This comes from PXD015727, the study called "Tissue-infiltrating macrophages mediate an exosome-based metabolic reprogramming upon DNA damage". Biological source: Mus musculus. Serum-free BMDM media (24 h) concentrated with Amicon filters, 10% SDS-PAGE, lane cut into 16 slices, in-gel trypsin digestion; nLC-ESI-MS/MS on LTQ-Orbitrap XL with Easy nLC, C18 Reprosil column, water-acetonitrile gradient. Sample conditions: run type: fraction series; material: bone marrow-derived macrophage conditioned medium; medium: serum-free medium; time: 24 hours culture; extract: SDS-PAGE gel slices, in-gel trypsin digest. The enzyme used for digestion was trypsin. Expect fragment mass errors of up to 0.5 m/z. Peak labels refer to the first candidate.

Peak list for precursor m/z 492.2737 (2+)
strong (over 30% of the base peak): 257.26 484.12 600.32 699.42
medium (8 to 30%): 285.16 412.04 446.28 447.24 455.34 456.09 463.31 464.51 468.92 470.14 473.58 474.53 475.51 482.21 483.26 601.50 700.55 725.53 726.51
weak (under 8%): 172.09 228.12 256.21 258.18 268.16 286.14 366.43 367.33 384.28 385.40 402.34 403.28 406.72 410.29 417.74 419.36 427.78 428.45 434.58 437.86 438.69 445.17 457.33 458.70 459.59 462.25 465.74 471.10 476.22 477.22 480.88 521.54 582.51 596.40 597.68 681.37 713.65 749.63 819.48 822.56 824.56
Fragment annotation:
172.09  b1
257.26  a2
268.16  b2-NH3
285.16  b2
384.28  b3
385.40  b3 13C
445.17  y5-H2O
446.28  y5-NH3
463.31  y5
483.26  precursor-H2O^2
484.12  precursor-NH3^2
600.32  y6
601.50  y6 13C
681.37  y7-H2O
699.42  y7
700.55  y7 13C
819.48  b8-H2O
Proposed peptide: (+57.02)-NLVHSGATK
Probability correct: 70%
Measured neutral mass: 982.533 Da